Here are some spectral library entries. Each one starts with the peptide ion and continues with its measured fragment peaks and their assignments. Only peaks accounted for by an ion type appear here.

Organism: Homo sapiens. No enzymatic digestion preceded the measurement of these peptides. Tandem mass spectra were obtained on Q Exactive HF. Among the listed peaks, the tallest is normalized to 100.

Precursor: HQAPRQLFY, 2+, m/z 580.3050
86.097 ... 17 = imm(L/I)
110.072 ... 78 = imm(H)
120.081 ... 16 = imm(F)
136.076 ... 38 = imm(Y)
182.082 ... 11 = y1
248.115 ... 5 = b2-H2O
249.099 ... 17 = b2-NH3
266.125 ... 26 = b2
337.163 ... 6 = b3
803.464 ... 17 = a7
823.448 ... 40 = y6
831.457 ... 23 = b7
894.485 ... 100 = y7
978.533 ... 20 = b8
1005.513 ... 6 = y8-NH3
1022.543 ... 65 = y8
Match probability: 99%